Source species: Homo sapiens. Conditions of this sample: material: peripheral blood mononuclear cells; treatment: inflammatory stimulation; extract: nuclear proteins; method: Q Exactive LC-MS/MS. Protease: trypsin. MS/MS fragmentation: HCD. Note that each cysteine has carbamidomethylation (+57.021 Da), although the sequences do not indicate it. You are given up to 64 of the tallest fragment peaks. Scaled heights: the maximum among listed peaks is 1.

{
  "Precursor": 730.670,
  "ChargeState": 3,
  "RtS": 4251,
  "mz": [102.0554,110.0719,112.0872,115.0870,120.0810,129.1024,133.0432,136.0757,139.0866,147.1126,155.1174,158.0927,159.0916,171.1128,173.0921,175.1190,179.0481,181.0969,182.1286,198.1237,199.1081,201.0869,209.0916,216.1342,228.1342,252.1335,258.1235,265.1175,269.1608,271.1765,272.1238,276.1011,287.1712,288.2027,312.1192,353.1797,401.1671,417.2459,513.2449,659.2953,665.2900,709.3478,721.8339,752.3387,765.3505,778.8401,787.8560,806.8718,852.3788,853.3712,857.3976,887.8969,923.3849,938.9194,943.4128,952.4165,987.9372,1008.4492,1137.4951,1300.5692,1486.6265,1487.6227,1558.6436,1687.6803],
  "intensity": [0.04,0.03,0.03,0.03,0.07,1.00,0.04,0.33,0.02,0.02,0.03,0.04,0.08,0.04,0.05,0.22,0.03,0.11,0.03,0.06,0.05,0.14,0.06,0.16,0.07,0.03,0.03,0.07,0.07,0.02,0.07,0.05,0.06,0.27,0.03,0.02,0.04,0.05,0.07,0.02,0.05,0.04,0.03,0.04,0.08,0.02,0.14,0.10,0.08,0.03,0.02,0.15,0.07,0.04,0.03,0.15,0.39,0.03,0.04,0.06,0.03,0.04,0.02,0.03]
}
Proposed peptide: SKAEAEAWYQ[+0.9840]CRYEELR
Assignment confidence: 0.99
PTMs: deamidation on Q10; Monoisotopic mass: 2188.9848 Da; From protein: Keratin, type II cuticular Hb2 (KRT82, Q9NSB4); Residues: 303-319; Order not shown by the fragments: S1-K2, Y9-Q10, C11-R12, Y13-E14
Annotated peaks:
ion	m/z
y15^2	987.94
immonium Y	136.08
y2	288.20
y1	175.12
b2	216.13
y14^2	952.42
y13^2	887.90
internal-AE	201.09
y11^2	787.86
y12^2	852.38
immonium W	159.09
y7^2	513.24
internal-AEA	272.12
b3-H2O	269.16
b3	287.17
b2-H2O	198.12
y9-NH3	1300.57
y3	417.25
internal-AE-CO	173.09
b2-NH3	199.11
y8-NH3	1137.50
immonium E	102.06
immonium C(cam)	133.04
internal-AEAE	401.17
y1-NH3	158.09
y5	709.35
y10^2	752.34
b16^2	1008.45
internal-AW	258.12
y14-H2O^2	943.41
immonium R-NH3	112.09
y2-NH3	271.18
y9^2	659.30